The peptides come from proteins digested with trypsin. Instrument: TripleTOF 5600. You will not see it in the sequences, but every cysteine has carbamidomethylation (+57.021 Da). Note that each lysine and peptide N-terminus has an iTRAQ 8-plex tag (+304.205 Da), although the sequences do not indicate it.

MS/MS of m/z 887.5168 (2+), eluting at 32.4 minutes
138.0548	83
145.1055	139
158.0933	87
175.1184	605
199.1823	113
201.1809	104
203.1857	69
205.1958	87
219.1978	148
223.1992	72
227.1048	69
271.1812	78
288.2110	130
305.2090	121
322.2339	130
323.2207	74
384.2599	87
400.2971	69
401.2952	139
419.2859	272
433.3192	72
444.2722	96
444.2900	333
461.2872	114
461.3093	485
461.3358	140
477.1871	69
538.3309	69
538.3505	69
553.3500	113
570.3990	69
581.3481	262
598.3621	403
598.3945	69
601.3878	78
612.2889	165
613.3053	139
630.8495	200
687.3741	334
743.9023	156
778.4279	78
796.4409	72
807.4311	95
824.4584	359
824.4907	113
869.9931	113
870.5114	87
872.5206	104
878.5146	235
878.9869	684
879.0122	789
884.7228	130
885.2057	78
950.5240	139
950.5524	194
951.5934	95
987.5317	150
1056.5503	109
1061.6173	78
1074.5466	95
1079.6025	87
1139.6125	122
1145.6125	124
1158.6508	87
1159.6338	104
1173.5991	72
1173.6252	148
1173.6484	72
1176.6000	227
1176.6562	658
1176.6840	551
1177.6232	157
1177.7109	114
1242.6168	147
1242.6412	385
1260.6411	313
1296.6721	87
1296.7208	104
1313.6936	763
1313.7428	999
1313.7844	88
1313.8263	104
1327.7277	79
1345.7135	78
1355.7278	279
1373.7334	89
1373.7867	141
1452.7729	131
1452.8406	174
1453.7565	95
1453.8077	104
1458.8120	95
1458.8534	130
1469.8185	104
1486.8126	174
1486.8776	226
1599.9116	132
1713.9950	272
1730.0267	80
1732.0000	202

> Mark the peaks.
175.1184 (y1 +R), 601.3878 (y5), 950.5524 (y8 +YSV), 1079.6025 (y9 +E), 1176.6562 (y10 +P), 1313.7428 (y11 +H), 461.3093 (b1 +R), 598.3621 (b2 +H), 824.4584 (b4 +PE), 987.5317 (b5 +Y), 1074.5466 (b6 +S), 1173.6252 (b7 +V), 1260.6411 (b8 +S), 1373.7334 (b9 +L), 687.3741 (b9++), 1486.8126 (b10 +L), 743.9023 (b10++), 1599.9116 (b11 +L), 158.0933 (y1-NH3), 271.1812 (y2-NH3), 384.2599 (y3-NH3), 1061.6173 (y9-H2O), 1158.6508 (y10-H2O), 1159.6338 (y10-NH3), 1296.6721 (y11-NH3), 581.3481 (b2-NH3), 807.4311 (b4-NH3), 1056.5503 (b6-H2O), 1242.6412 (b8-H2O), 1355.7278 (b9-H2O), 1469.8185 (b10-NH3), 433.3192 (a1), 878.5146 (p-H2O++), 879.0122 (p-NH3++), 305.2090 (tag ion)

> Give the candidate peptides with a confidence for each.
RHPEYSVSLLLR (0.99)